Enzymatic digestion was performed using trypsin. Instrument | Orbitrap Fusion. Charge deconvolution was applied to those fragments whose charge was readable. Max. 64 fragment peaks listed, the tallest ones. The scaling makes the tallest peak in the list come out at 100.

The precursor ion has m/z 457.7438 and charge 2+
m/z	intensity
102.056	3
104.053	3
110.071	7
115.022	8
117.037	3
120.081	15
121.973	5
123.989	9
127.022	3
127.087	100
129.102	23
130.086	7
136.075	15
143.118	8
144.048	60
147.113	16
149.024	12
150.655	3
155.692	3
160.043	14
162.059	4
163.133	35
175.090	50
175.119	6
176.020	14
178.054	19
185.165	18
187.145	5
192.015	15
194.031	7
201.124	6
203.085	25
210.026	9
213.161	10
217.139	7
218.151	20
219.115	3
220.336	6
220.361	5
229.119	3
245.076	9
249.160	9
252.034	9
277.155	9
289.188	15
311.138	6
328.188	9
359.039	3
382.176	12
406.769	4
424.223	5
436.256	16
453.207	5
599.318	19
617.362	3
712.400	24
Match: AMLYFAAK
Est. probability: 0.99
Formula: C44H67N9O10S
Calculated mass: 913.4732 Da
Error: -0.1 ppm
Backbone bonds with an ion: 6 of 7
Fragment annotation: 104.053: imm. M, 120.081: imm. F, 129.102: y1-H2O, 130.086: y1-NH3, 136.075: imm. Y, 147.113: y1, 175.090: a2, 201.124: y2-NH3, 203.085: b2, 218.151: y2, 289.188: y3, 382.176: int. YFA, 424.223: int. LYF, 436.256: y4, 599.318: y5, 712.400: y6